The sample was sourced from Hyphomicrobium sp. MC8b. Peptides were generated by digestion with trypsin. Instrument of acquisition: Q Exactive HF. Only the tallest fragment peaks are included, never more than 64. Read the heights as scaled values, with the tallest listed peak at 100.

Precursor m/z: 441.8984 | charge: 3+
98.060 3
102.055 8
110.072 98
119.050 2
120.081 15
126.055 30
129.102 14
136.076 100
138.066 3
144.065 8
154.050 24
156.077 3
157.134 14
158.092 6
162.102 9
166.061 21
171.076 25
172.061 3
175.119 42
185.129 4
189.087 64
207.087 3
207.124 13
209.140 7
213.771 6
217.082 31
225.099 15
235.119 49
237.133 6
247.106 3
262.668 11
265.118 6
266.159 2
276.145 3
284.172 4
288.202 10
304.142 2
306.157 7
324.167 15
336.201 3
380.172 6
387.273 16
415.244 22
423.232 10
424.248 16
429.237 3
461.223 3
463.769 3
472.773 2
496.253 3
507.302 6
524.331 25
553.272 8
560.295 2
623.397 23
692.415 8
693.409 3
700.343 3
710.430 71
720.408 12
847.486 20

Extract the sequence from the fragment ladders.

Precursor: m/z 441.8984; charge: 3+; neutral mass: 1322.673 Da.

From the C-terminus, the y series, with water plus one proton (19.018) as its origin:
y1 175.119: +156.101 = R
y2 288.202: +113.083 = L/I
y3 387.273: +99.071 = V
y4 524.331: +137.058 = H
y5 623.397: +99.066 = V
y6 710.430: +87.033 = S
y7 847.486: +137.056 = H
From the last y ion up to MH+: 476.19 = an open gap

Combined: [476.19]HSVHVLR. These steps give only the mass of each gap. Read L as L or I.

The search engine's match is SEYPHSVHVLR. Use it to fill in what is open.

476.19 = SEYP (calculated 476.191)
Peptide mass: 1322.673 Da (calculated).

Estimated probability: 99%
Fragment ions: imm(E) (102.055), imm(H) (110.072), imm(Y) (136.076), y1-NH3+ (158.092), y1+ (175.119), a2+ (189.087), internal HS-H2O (207.087), internal PH-CO (207.124), internal VH-CO (209.140), b2+ (217.082), internal HS (225.099), internal PH (235.119), internal VH (237.133), y4++ (262.668), y2+ (288.202), internal HSV-H2O (306.157), internal HSV (324.167), internal VHV (336.201), y3+ (387.273), y7-H2O++ (415.244), internal SVHV (423.232), y7++ (424.248), internal HSVH (461.223), y8-H2O++ (463.769), y8++ (472.773), y4-NH3+ (507.302), y4+ (524.331), y5+ (623.397), y6-H2O+ (692.415), y6-NH3+ (693.409), y6+ (710.430), y7+ (847.486)